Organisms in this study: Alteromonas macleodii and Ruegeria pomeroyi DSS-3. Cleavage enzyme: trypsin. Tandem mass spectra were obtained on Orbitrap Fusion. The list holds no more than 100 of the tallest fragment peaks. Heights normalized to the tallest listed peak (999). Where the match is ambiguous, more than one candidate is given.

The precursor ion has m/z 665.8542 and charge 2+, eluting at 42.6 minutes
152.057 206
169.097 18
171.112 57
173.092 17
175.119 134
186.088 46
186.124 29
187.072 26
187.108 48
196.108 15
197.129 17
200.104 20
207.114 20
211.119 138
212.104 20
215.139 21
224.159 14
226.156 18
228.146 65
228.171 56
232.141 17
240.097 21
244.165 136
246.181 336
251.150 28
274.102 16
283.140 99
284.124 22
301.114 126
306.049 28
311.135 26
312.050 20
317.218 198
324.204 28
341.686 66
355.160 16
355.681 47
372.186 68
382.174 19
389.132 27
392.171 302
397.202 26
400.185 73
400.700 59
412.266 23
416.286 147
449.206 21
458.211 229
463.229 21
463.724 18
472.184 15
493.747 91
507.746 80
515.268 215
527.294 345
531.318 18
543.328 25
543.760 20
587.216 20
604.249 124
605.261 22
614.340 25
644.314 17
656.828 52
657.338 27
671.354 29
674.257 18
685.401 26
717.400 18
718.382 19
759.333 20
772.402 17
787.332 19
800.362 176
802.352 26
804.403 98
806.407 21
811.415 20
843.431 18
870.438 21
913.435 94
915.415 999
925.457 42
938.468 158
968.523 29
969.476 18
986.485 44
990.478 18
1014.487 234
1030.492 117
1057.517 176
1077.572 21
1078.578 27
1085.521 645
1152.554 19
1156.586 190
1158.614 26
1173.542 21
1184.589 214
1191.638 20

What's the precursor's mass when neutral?
The value is 1329.694 Da, the product of (m/z − 1.00728) and 2.

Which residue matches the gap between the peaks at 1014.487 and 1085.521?
Gap: 71.034 | Match: alanine (A) | Residue mass: 71.037

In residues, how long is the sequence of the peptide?
It has 13 residues.

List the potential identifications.
ARLADSGEDVAVK - 99%

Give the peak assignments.
246.181 → y2+
317.218 → y3+
416.286 → y4+
531.318 → y5+
804.403 → y8+
990.478 → y10+
228.146 → b2+
412.266 → b4+
527.294 → b5+
400.700 → b8++
915.415 → b9+
458.211 → b9++
1014.487 → b10+
507.746 → b10++
1085.521 → b11+
1184.589 → b12+
228.171 → y2-H2O+
211.119 → b2-NH3+
324.204 → b3-NH3+
449.206 → b9-H2O++
986.485 → a10+
657.338 → precursor-NH3++
171.112 → int. VA
187.072 → int. AD
274.102 → int. ADS
389.132 → int. DSGE
Apparently also in the isolation window: GGADVLGRPDC[Carbamidomethyl]GR/2 at m/z 665.32, with y1+ 175.119, b3+ 186.088, y2+ 232.141, b4+ 301.114, y3+ 392.171, b5+ 400.185, y5+ 604.249, b10+ 938.468